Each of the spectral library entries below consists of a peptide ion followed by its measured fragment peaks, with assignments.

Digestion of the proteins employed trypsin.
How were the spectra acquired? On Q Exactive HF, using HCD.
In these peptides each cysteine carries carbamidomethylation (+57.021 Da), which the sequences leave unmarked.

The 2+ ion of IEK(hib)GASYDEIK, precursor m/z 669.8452
152.057 6%
152.107 8%
170.118 52%
186.124 3%
187.144 38%
213.338 4%
215.139 45% "a2+"
225.042 3%
228.134 20%
231.113 3%
239.095 4%
243.134 27% "b2+"
244.165 4% "int K(hib)G-CO"
248.139 3%
260.197 15% "y2+"
272.160 5% "int K(hib)G"
308.160 4%
313.187 3%
326.171 15% "int EK(hib)-H2O"
327.202 11%
343.198 6% "int K(hib)GA"
343.208 5%
344.182 5% "int EK(hib)"
354.166 3%
355.070 8%
359.028 9%
360.029 12%
361.026 13%
371.229 5% "y3-H2O+"
383.191 9%
389.239 8% "y3+"
426.271 4%
427.219 10%
432.086 4%
439.255 8% "b3-H2O+"
454.230 4%
457.265 21% "b3+"
504.267 7% "y4+"
539.774 3% "y9-H2O++"
548.780 28% "y9++"
605.223 4%
613.301 5% "y10++"
623.233 5%
651.834 4%
667.327 9% "y5+"
699.343 3%
700.344 7%
708.318 4%
754.361 31% "y6+"
813.429 6%
814.432 6%
825.399 20% "y7+"
837.362 3%
882.320 3%
882.421 100% "y8+"
912.496 9%
913.501 12%
1011.566 6%
1012.569 14%
1078.543 3% "y9-H2O+"
1096.551 58% "y9+"
1111.633 4%
1207.580 3% "y10-H2O+"
1225.586 10% "y10+"
Reliability: 90%

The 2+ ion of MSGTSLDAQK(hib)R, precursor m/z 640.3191
167.118 6%
173.128 3%
175.119 9% "y1+"
187.144 14%
191.085 15% "a2+"
207.113 4%
219.080 18% "b2+"
228.098 8% "int SGT-H2O"
246.108 6% "int SGT"
258.091 9% "b3-H2O+"
276.101 6% "b3+"
300.933 4%
315.130 4% "int DAQ"
332.127 4%
349.154 3% "a4+"
359.138 7% "b4-H2O+"
377.149 7% "b4+"
389.249 7% "y2+"
408.732 4% "y6++"
410.202 6%
428.159 4%
428.213 6% "int LDAQ"
446.172 6% "b5-H2O+"
446.224 3%
506.638 3%
517.309 15% "y3+"
522.277 4% "y9-H2O++"
539.327 4%
539.661 5%
539.994 4%
541.243 5%
544.768 3%
545.266 3%
559.254 6% "b6-H2O+"
588.346 31% "y4+"
593.295 3%
593.682 7%
594.016 15%
594.348 8%
626.703 7%
627.038 12%
627.373 8%
631.314 5% "precursor-H2O++"
632.712 4%
633.047 6%
686.343 5% "y5-NH3+"
703.373 100% "y5+"
783.450 4%
808.486 6%
808.989 7%
816.456 31% "y6+"
832.985 3%
890.018 9%
890.518 17%
894.419 3%
903.489 41% "y7+"
926.054 7%
939.551 6%
940.052 14%
991.477 18%
1004.533 9% "y8+"
1061.558 23% "y9+"
1088.526 9%
1148.587 16% "y10+"
Reliability: 90%

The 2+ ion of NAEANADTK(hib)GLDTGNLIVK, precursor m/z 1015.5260
158.092 13% "a2+"
159.092 11%
167.118 4%
168.066 17%
169.061 6% "b2-NH3+"
170.117 4%
186.076 10%
186.087 55% "b2+"
187.144 5%
201.087 5% "int AE"
204.087 21%
227.103 13%
228.134 4% "int NL"
235.144 6%
246.181 28% "y2+"
272.124 6% "int AEA"
297.119 7% "b3-H2O+"
298.103 8% "b3-NH3+"
300.924 5%
315.130 49% "b3+"
342.129 5%
359.265 17% "y3+"
369.140 6% "b4-NH3+"
386.167 25% "b4+"
466.156 7%
472.350 8% "y4+"
483.184 11% "b5-NH3+"
500.210 11% "b5+"
537.193 4%
554.221 20% "b6-NH3+"
571.248 19% "b6+"
643.413 24% "y6+"
658.358 5%
686.275 9% "b7+"
744.459 44% "y7+"
752.287 4%
759.374 8%
770.298 7% "b8-NH3+"
787.322 8% "b8+"
859.488 95% "y8+"
877.433 4%
966.419 8%
972.566 15% "y9+"
983.437 5% "b9-H2O+"
984.427 9% "b9-NH3+"
1001.446 5% "b9+"
1007.016 5% "precursor-NH3++"
1029.475 5%
1029.594 100% "y10+"
1041.508 6%
1058.469 4% "b10+"
1062.051 4%
1151.599 6%
1154.521 5%
1171.563 8% "b11+"
1199.587 7%
1217.605 5%
1243.729 30% "y11+"
1344.776 24% "y12+"
1442.780 5% "y13-NH3+"
1459.800 35% "y13+"
1530.836 21% "y14+"
1644.884 21% "y15+"
1715.913 16% "y16+"
Reliability: 90%

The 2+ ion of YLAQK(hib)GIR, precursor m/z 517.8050
157.134 1% "int LA-CO"
170.118 1%
175.119 7% "y1+"
185.129 2% "int LA"
187.144 1%
195.088 1%
200.103 2% "int AQ"
225.043 1%
239.095 2%
239.114 2%
249.144 1%
249.160 66% "a2+"
277.155 22% "b2+"
288.203 2% "y2+"
335.206 1%
344.211 1% "y5++"
345.225 12% "y3+"
348.192 3% "b3+"
362.211 2%
365.219 1%
379.730 3% "y6++"
403.851 5%
436.273 2% "y7++"
541.347 1% "y4-H2O+"
559.356 15% "y4+"
669.402 2%
670.391 3% "y5-NH3+"
687.415 18% "y5+"
687.479 1%
740.444 1%
741.427 2% "y6-NH3+"
758.452 100% "y6+"
871.536 13% "y7+"
881.523 1%
Reliability: 90%

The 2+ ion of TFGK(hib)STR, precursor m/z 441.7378
170.118 5%
175.119 3% "y1+"
176.107 3%
177.102 4% "int FG-CO"
193.097 1%
203.118 2%
205.097 1% "int FG"
221.128 83% "a2+"
223.169 1%
249.123 11% "b2+"
272.161 1% "int GK(hib)"
276.166 2% "y2+"
288.133 2% "b3-H2O+"
317.680 2% "y5++"
346.172 1% "y3-NH3+"
359.027 2%
363.199 11% "y3+"
382.208 1% "y6-H2O++"
391.214 7% "y6++"
402.206 1%
423.797 1%
432.733 3% "precursor-H2O++"
577.330 7% "y4+"
616.341 4% "y5-H2O+"
617.329 2% "y5-NH3+"
634.352 100% "y5+"
781.420 9% "y6+"
Reliability: 90%

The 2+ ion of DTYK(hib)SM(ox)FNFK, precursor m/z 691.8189
152.107 9%
159.092 2%
167.118 2%
170.118 43%
171.076 12%
175.119 3%
181.097 3%
187.144 19%
189.087 11% "a2+"
199.072 5% "b2-H2O+"
217.082 13% "b2+"
235.075 3% "int SM(ox)"
237.123 5%
261.123 4%
276.171 3% "y2-H2O+"
289.118 2%
294.181 16% "y2+"
317.113 4%
334.139 7%
335.123 4%
350.208 4% "int YK(hib)-CO"
360.191 2%
361.176 3%
362.135 14% "b3-H2O+"
378.202 16% "int YK(hib)"
380.145 3% "b3+"
391.198 3% "y3-NH3+"
396.213 3%
397.172 3%
408.224 13% "y3+"
465.234 2% "int YK(hib)S"
479.249 2% "int TYK(hib)"
493.244 3% "y7-H2O++"
496.187 3% "int SM(ox)FN"
497.261 2%
502.250 8% "y7++"
538.266 2% "y4-NH3+"
548.271 2%
551.781 4% "y8-CH4SO++"
555.293 14% "y4+"
566.279 4% "a4+"
574.777 4% "y8-H2O++"
576.268 6% "b4-H2O+"
583.781 18% "y8++"
594.277 5% "b4+"
634.306 2% "y9++"
638.328 6% "y5-CH4SO+"
643.254 4%
646.306 6%
683.314 3%
702.328 13% "y5+"
725.362 43% "y6-CH4SO+"
771.347 3% "y6-H2O+"
772.339 4% "y6-NH3+"
789.360 100% "y6+"
823.477 3%
857.380 2%
939.493 20% "y7-CH4SO+"
985.480 4% "y7-H2O+"
986.543 3%
1003.492 48% "y7+"
1102.556 9% "y8-CH4SO+"
1148.538 2% "y8-H2O+"
1166.554 13% "y8+"
Reliability: 90%